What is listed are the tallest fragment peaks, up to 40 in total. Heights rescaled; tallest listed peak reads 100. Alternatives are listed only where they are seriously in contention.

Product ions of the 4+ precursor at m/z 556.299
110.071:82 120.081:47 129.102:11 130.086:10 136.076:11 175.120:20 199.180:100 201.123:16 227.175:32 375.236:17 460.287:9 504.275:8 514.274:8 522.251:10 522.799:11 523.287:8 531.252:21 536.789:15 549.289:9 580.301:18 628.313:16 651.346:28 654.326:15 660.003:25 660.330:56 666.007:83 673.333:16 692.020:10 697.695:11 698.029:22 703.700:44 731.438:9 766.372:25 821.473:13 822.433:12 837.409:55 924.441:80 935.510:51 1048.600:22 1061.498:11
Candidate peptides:
1. LLLLRGYAFNHSADFETVR | 99%
Modified residues: none | Elemental formula: C102H156N28O28 | Calculated mass: 2221.1644 Da | Matched intensity: 66% | Cleavages seen: 11 of 18 | Neutral mass: 2221.167 Da | Residues the ladder does not order: L4-N10, T17-V18
Interpreted peaks:
- a2+, 199.180
- y17+++, 666.007
- imm(H), 110.071
- y8+, 924.441
- y7+, 837.409
- imm(F), 120.081
- y18+++, 703.700
- b2+, 227.175
- y5+, 651.346
- y6+, 766.372
- y9++, 531.252
- y1+, 175.120
- y3+, 375.236
- internal TV, 201.123
- y16+++, 628.313
- y9+, 1061.498
- imm(Y), 136.076
- y9-H2O++, 522.251
- y4+, 504.275

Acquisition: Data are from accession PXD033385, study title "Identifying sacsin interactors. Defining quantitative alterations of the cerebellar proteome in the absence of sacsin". The study covers Homo sapiens and Mus musculus. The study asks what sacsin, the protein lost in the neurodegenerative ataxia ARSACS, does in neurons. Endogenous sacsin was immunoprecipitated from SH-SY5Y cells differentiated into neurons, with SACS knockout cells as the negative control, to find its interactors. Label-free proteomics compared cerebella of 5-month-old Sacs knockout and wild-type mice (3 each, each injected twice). Conditions of this sample: strain: C57BL/6; material: cerebellum; genotype: wild type; extract: whole tissue lysate (8 M urea); method: Orbitrap Exploris 480. Proteolytic enzyme: trypsin. Frag. method: HCD.